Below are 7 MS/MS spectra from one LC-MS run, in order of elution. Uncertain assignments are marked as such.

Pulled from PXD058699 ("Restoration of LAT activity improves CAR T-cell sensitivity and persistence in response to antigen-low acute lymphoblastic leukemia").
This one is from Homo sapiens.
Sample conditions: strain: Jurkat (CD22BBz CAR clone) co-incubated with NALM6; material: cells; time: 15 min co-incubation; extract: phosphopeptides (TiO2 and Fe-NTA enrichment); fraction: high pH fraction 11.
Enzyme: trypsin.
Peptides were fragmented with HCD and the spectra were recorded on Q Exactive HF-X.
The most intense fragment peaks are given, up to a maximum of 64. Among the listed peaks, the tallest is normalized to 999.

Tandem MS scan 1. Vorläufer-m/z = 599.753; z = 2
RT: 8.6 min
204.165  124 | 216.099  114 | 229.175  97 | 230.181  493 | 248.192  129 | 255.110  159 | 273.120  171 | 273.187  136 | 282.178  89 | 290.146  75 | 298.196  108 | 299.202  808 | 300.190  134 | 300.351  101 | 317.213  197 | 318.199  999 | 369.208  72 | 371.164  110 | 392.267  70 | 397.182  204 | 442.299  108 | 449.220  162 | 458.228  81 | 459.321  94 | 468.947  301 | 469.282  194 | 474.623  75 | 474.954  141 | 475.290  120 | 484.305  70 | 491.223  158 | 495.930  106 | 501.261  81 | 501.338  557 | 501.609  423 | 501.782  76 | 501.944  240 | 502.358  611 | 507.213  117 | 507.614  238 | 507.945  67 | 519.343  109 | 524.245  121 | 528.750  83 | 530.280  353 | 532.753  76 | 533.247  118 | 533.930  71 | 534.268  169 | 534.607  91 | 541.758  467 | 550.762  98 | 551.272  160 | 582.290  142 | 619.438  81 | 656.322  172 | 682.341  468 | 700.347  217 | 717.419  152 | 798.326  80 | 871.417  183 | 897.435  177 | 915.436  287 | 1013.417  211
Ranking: {"GQSQTS(ph)PDHR(+6)": "90%", "GQSQT(ph)SPDHR(+6)": "5%"}
Assignments (first sequence): 255.110 = b3-H2O | 273.120 = b3 | 300.190 = y2-H2O | 318.199 = y2 | 458.228 = y8-H3PO4++ | 507.213 = y8++ | 530.280 = y4 | 550.762 = precursor-H3PO4++ | 700.347 = y6-H3PO4 | 798.326 = y6 | 915.436 = y8-H3PO4 | 1013.417 = y8

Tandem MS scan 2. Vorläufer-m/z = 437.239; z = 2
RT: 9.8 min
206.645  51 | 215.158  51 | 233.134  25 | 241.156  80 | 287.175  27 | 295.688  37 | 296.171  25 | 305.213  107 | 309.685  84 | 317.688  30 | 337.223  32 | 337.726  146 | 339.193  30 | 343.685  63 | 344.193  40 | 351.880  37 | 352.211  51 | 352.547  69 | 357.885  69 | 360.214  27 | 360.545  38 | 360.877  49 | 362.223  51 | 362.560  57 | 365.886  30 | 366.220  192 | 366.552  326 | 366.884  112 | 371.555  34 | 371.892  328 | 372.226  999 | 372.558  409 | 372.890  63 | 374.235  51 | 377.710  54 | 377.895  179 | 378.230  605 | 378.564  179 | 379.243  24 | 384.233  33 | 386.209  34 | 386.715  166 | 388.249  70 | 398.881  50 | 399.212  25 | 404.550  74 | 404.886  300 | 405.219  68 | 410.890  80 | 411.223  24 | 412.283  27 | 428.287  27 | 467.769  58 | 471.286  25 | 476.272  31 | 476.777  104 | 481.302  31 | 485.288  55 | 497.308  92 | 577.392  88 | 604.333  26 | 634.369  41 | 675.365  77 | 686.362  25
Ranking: {"TPAK(+4)S(ph)PGK(+4)": "85%", "anything else": "15%"}
Assignments: 305.213 = y3 | 337.726 = y7-H3PO4++ | 374.235 = y4-H3PO4 | 377.710 = y7-H2O++ | 386.715 = y7++ | 388.249 = precursor-H3PO4++ | 471.286 = b5-H3PO4 | 577.392 = y6-H3PO4 | 604.333 = y5 | 675.365 = y6

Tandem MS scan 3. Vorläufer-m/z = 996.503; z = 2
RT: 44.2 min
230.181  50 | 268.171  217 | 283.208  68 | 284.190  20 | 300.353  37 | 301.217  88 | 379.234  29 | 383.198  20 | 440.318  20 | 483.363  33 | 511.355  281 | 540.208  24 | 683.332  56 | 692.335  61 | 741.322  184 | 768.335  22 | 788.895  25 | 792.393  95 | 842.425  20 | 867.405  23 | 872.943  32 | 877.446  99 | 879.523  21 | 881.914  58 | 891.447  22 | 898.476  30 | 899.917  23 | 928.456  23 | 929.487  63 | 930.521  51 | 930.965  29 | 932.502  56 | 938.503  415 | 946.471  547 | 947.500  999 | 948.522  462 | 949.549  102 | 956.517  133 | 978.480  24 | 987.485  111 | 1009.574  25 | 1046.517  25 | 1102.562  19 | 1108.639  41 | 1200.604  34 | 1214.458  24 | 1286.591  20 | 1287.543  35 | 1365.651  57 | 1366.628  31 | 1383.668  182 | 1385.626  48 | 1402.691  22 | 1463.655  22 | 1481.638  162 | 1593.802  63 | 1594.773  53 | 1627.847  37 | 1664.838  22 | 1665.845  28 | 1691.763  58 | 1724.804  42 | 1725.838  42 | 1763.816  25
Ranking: {"K(+4)PAPLPPSSS(ph)PGPPSQDSR(+6)": "98%"}
Assignments: 230.181 = b2 | 268.171 = y2 | 283.208 = b3-H2O | 284.190 = b3-NH3 | 301.217 = b3 | 379.234 = internal PAPL | 383.198 = y3 | 483.363 = a5 | 511.355 = b5 | 692.335 = y14-H3PO4++ | 741.322 = y14++ | 792.393 = y7 | 879.523 = b9 | 881.914 = y17++ | 928.456 = y9-H2O | 946.471 = y9 | 947.500 = precursor-H3PO4++ | 987.485 = precursor-H2O++ | 1046.517 = b10 | 1200.604 = b12 | 1287.543 = y12 | 1383.668 = y14-H3PO4 | 1481.638 = y14 | 1593.802 = y16-H3PO4 | 1664.838 = y17-H3PO4 | 1665.845 = y17-H3PO4 13C | 1691.763 = y16 | 1724.804 = b17

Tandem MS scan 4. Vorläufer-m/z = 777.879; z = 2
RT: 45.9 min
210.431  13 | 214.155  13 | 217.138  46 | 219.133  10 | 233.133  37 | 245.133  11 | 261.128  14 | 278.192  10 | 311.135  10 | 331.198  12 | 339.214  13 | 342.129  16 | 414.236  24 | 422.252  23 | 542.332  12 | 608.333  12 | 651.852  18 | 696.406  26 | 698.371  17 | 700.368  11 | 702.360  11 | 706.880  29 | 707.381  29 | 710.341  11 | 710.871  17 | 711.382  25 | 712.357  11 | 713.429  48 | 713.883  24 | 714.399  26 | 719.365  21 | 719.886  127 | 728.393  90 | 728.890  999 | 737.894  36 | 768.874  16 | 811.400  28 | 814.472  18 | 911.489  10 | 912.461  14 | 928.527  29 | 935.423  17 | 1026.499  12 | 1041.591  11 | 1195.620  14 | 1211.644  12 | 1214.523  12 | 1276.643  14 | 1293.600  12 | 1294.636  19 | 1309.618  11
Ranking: {"GPSSSLNTPGS(ph)FR(+6)R(+6)": "80%", "GPSSSLNT(ph)PGSFR(+6)R(+6)": "15%"}
Assignments (first sequence): 311.135 = b4-H2O | 608.333 = y11-H3PO4++ | 651.852 = y12-H3PO4++ | 700.368 = y13-H3PO4++ | 713.429 = y6-H3PO4 | 728.890 = precursor-H3PO4++ | 768.874 = precursor-H2O++ | 811.400 = y6 | 814.472 = y7-H3PO4 | 912.461 = y7 | 928.527 = y8-H3PO4 | 1026.499 = y8 | 1041.591 = y9-H3PO4 | 1276.643 = b13-H3PO4

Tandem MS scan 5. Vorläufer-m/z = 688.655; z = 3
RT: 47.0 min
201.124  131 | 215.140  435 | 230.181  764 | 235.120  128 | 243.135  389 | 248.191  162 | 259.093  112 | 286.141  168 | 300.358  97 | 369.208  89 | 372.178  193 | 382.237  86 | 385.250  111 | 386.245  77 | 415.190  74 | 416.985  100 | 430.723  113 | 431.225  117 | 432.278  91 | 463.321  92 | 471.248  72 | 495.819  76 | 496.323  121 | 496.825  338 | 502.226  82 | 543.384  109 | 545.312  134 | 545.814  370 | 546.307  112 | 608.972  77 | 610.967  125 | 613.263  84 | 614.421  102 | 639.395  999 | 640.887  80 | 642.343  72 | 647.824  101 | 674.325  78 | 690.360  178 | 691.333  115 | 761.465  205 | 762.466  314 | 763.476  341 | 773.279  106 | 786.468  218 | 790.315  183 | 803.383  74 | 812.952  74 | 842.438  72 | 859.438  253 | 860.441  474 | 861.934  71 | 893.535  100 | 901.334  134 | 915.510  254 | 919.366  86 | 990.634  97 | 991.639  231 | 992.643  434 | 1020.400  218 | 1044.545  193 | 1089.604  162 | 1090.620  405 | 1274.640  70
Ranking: {"K(+4)PLSLAGDEETEC(cam)QSS(ph)PK(+4)": "95%"}
Assignments: 230.181 = b2 | 248.191 = y2 | 415.190 = y3 | 502.226 = y4 | 543.384 = b5 | 613.263 = y5-NH3 | 614.421 = b6 | 773.279 = y6-NH3 | 786.468 = b8 | 790.315 = y6 | 901.334 = y7-H2O | 915.510 = b9 | 919.366 = y7 | 1020.400 = y8 | 1044.545 = b10 | 1274.640 = b12

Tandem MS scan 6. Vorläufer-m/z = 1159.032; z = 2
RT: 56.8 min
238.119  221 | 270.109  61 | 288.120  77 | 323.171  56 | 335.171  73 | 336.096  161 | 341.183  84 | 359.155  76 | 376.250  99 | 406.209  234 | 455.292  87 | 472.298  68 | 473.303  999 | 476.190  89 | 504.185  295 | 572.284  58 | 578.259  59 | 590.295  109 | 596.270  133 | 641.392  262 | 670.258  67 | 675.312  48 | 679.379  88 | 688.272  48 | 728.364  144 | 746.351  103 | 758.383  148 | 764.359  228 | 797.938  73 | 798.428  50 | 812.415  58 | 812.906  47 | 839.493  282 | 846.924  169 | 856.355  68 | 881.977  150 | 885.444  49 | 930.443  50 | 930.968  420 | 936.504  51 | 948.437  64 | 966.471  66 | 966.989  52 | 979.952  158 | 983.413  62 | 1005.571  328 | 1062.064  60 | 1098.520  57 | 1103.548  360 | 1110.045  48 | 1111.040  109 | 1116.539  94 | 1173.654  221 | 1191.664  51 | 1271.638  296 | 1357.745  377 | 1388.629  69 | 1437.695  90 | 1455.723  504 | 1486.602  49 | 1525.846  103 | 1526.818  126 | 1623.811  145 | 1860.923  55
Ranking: {"ESAAPAS(ph)PAPSPAPS(ph)PTPAPPQK(+4)": "95%"}
Assignments: 270.109 = b3-H2O | 288.120 = b3 | 323.171 = internal PPQ | 336.096 = internal PAS(ph) | 359.155 = b4 | 376.250 = y3 | 455.292 = y4-H2O | 473.303 = y4 | 504.185 = internal PAS(ph)PA | 596.270 = b7-H3PO4 | 641.392 = y6 | 679.379 = y14-H3PO4++ | 728.364 = y14++ | 764.359 = b9-H3PO4 | 812.415 = y16++ | 839.493 = y8 | 846.924 = y17-H3PO4++ | 930.968 = y19-H3PO4++ | 948.437 = b11-H3PO4 | 979.952 = y19++ | 1005.571 = y10-H3PO4 | 1103.548 = y10 | 1110.045 = precursor-H3PO4++ | 1116.539 = b13-H3PO4 | 1173.654 = y12-H3PO4 | 1271.638 = y12 | 1357.745 = y14-H3PO4 | 1455.723 = y14 | 1525.846 = y16-H3PO4 | 1623.811 = y16 | 1860.923 = y19-H3PO4

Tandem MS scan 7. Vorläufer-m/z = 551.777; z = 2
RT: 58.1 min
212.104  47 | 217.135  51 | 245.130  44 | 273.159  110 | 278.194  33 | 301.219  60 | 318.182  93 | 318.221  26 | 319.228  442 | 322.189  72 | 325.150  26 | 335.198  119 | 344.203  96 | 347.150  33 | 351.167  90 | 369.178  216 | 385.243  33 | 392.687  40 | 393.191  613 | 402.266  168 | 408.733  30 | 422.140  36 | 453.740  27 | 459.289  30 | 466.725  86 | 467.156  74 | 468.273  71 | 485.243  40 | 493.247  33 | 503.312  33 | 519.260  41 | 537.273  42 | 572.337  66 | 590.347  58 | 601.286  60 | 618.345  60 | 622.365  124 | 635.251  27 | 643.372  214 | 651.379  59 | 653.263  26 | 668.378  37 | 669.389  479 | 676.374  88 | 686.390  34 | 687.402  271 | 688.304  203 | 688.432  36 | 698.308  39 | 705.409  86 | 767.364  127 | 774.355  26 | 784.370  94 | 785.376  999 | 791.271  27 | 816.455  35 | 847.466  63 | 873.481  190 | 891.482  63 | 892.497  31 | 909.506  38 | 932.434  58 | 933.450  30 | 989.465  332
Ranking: {"IGFPSTT(ph)PAK(+4)": "90%", "IGFPST(ph)TPAK(+4)": "5%"}
Assignments (first sequence): 217.135 = internal FP-CO | 245.130 = internal FP | 301.219 = y3-H2O | 318.182 = b3 | 319.228 = y3 | 344.203 = y7-H3PO4++ | 393.191 = y7++ | 402.266 = y4-H3PO4 | 466.725 = y8++ | 467.156 = internal PSTT(ph) | 503.312 = y5-H3PO4 | 590.347 = y6-H3PO4 | 601.286 = y5 | 687.402 = y7-H3PO4 | 767.364 = y7-H2O | 785.376 = y7 | 891.482 = y9-H3PO4 | 989.465 = y9